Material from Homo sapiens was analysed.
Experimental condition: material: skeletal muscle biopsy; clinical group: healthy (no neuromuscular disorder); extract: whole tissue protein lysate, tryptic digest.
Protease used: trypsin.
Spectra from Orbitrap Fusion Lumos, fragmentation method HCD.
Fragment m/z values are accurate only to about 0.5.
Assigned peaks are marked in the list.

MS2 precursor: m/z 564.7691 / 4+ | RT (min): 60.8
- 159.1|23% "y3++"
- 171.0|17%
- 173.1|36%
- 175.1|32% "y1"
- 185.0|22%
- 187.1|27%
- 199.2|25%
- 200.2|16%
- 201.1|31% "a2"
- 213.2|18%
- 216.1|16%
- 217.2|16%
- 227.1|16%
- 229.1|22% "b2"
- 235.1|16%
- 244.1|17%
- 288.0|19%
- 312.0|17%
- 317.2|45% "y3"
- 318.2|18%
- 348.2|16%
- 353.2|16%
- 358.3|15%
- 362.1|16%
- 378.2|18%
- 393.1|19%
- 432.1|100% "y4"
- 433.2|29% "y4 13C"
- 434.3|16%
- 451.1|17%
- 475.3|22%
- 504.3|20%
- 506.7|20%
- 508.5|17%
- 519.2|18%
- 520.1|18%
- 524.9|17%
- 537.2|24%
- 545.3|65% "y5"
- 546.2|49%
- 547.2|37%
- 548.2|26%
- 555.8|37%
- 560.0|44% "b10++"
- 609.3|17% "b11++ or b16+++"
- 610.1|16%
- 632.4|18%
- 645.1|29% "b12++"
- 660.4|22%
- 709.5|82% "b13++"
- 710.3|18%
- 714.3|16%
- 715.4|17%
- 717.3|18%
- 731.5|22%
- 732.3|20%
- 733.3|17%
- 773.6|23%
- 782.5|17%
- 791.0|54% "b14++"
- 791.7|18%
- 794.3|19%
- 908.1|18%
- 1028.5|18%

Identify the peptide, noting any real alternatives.
LDNCHSTPLHVAEYMLDAAR
Conf.: almost certain